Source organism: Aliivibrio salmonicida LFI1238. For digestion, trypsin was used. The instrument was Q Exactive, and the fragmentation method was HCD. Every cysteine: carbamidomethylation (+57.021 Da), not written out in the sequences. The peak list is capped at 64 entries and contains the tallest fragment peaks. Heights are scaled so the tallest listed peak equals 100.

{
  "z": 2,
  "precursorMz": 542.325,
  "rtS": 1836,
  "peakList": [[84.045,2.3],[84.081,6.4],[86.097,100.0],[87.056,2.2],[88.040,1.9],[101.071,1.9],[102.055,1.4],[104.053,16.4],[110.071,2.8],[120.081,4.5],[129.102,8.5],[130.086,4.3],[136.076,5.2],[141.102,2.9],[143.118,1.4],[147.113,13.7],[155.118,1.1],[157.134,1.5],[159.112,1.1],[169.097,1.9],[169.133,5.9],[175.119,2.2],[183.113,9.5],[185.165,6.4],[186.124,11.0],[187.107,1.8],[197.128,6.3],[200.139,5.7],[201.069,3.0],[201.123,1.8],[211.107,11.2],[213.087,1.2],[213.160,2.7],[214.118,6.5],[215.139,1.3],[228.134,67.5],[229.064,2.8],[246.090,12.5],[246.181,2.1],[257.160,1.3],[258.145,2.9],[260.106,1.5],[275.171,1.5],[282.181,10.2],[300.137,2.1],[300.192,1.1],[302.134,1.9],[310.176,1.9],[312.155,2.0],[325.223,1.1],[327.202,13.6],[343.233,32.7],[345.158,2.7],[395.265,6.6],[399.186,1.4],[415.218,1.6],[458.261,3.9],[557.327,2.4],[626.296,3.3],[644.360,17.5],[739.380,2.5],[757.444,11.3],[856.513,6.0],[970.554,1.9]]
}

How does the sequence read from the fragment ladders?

Precursor m/z 542.325, charge 2+, neutral mass 1082.635 Da.

y series, read from the C-terminus, beginning at water plus a proton (19.018):
y1 147.113: +128.095 = K
y2 246.181: +99.068 = V
y3 343.233: +97.052 = P
y4 458.261: +115.028 = D
y5 557.327: +99.066 = V
y6 644.360: +87.033 = S
y7 757.444: +113.084 = L/I
y8 856.513: +99.069 = V
y9 970.554: +114.041 = N
Intact peptide (MH+) less the final y ion: 113.09 = L/I

b-ion ladder, read starting at the N-terminus, from a single proton (1.007):
b2 228.134: +227.127 = possibly A + R, or L/I + N, or Q + V (order not shown)
b3 327.202: +99.068 = V

Match: INVISVDPVK, calculated mass 1082.634 Da. The ladders do not distinguish L from I.

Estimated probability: 0.99
Ion assignments:
| m/z | ion |
|---|---|
| 84.081 | immonium K-NH3 |
| 86.097 | immonium L/I |
| 87.056 | immonium N |
| 88.040 | immonium D |
| 129.102 | y1-H2O+ |
| 130.086 | y1-NH3+ |
| 147.113 | y1+ |
| 159.112 | int. SV-CO |
| 169.097 | int. SV-H2O |
| 169.133 | int. PV-CO |
| 183.113 | int. IS-H2O |
| 185.165 | int. VI-CO |
| 186.124 | int. NV-CO |
| 187.107 | int. SV |
| 197.128 | int. PV |
| 200.139 | a2+ |
| 201.123 | int. IS |
| 211.107 | b2-NH3+ |
| 213.087 | int. DP |
| 213.160 | int. VI |
| 214.118 | int. NV |
| 228.134 | b2+ |
| 246.181 | y2+ |
| 282.181 | int. VIS-H2O |
| 300.192 | int. VIS |
| 302.134 | int. SVD |
| 310.176 | b3-NH3+ |
| 312.155 | int. VDP |
| 325.223 | y3-H2O+ |
| 327.202 | b3+ |
| 343.233 | y3+ |
| 399.186 | int. SVDP |
| 415.218 | int. ISVD |
| 458.261 | y4+ |
| 557.327 | y5+ |
| 644.360 | y6+ |
| 757.444 | y7+ |
| 856.513 | y8+ |
| 970.554 | y9+ |